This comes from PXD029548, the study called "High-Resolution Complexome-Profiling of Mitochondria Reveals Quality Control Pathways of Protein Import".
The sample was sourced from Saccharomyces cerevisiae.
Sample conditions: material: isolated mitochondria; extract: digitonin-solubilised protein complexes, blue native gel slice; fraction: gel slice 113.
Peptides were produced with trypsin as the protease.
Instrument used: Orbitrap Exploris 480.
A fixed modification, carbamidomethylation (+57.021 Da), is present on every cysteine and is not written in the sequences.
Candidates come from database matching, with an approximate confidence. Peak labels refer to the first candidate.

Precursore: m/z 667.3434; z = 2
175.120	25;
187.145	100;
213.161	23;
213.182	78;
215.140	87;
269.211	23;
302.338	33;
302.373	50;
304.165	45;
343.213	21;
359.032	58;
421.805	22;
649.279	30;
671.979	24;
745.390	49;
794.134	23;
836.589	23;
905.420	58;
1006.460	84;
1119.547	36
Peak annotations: y1 +R 175.12, y3 +PA 343.21, y7 745.39, y8 +C 905.42, y9 +T 1006.46, y10 +I 1119.55, b2 +TL 215.14, a2 187.15
Interpretation: TLITCATETPAR
How sure: 99%
Competing matches: -
Error: +1.1 ppm | Matched intensity: 52% | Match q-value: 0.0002 | Precursor neutral mass: 1332.672 Da | Order not fixed by the main ion series: T1-L2, A6-T9, P10-A11